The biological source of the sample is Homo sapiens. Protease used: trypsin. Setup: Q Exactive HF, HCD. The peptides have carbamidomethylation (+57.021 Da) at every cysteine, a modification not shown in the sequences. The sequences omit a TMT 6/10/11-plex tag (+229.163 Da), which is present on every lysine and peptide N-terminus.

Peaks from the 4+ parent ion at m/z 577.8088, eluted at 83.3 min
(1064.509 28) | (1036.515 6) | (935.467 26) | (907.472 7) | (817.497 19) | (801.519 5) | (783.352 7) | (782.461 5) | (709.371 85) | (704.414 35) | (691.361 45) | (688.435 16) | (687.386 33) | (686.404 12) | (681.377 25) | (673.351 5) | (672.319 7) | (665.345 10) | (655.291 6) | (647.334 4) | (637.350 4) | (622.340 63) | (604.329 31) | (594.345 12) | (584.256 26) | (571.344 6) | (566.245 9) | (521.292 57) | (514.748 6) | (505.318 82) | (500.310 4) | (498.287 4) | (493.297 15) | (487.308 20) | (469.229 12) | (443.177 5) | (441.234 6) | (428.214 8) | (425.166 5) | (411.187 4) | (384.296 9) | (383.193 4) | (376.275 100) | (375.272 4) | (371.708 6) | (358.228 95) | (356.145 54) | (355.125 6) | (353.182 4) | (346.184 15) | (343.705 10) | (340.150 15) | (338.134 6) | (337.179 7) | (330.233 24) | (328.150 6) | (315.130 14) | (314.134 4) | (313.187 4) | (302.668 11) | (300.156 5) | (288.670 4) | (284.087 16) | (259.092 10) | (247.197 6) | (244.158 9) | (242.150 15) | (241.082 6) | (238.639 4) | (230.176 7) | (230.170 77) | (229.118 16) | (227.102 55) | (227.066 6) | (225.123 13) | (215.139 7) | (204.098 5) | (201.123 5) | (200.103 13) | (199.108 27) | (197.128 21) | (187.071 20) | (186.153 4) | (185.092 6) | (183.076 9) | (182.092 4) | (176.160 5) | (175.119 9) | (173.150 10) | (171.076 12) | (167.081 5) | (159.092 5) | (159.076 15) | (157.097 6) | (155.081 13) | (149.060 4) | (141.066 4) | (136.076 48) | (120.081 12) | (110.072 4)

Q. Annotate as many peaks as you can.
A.
mz,ion
136.076,imm(Y)
157.097,int SP-CO
159.076,int DA-CO
167.081,int SP-H2O
185.092,int SP
187.071,int DA
199.108,int PE-CO
200.103,int AQ
201.123,int ID-CO
227.102,int PE
229.118,int ID
230.170,cleaved tag
241.082,int EE-H2O
242.150,int QL
244.158,y2-H2O++
259.092,int EE
300.156,int IDA
313.187,int AQL
314.134,int SPE
315.130,int DAQ
330.233,a1+
338.134,int PEE-H2O
343.705,y4-H2O++
356.145,int PEE
358.228,b1+
376.275,y1+
428.214,int IDAQ
443.177,int SPEE
469.229,int PEEI
487.308,y2-H2O+
493.297,a2+
505.318,y2+
521.292,b2+
584.256,int PEEID
594.345,a3+
604.329,b3-H2O+
622.340,b3+
655.291,int PEEIDA
681.377,a4+
686.404,y4-H2O+
691.361,b4-H2O+
704.414,y4+
709.371,b4+
817.497,y5+
907.472,a6+
935.467,b6+
1036.515,a7+
1064.509,b7+

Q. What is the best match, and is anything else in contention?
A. QYTSPEEIDAQLQAEK
ID confidence: 0.99